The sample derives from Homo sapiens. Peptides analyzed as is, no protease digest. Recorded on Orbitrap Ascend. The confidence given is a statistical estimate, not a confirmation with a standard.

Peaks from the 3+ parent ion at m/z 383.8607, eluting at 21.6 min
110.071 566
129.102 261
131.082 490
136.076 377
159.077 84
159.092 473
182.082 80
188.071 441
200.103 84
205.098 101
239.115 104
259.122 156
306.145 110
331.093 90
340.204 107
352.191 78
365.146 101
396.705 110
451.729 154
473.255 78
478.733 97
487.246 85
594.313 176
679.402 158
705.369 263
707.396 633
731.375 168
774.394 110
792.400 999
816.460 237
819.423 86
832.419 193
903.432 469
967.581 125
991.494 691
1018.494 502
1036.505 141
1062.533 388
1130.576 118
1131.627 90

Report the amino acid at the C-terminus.
Tryptophan, i.e. W.

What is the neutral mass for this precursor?
1148.560 Da, from (m/z − 1.00728) × 3.

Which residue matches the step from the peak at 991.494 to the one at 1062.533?
The interval measures 71.039 and matches alanine (A), residue mass 71.037.

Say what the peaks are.
a2 131.082
b2 159.077
W immonium 159.092
internal AQ 200.103
y1 205.098
y6(2+) 396.705
y7-H2O(2+) 451.729
y8-H2O(2+) 487.246
y5 705.369
y6-H2O 774.394
y6 792.400
y7-NH3 903.432
y8 991.494
y9 1062.533

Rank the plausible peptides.
SAAQSSKREW, probability 99%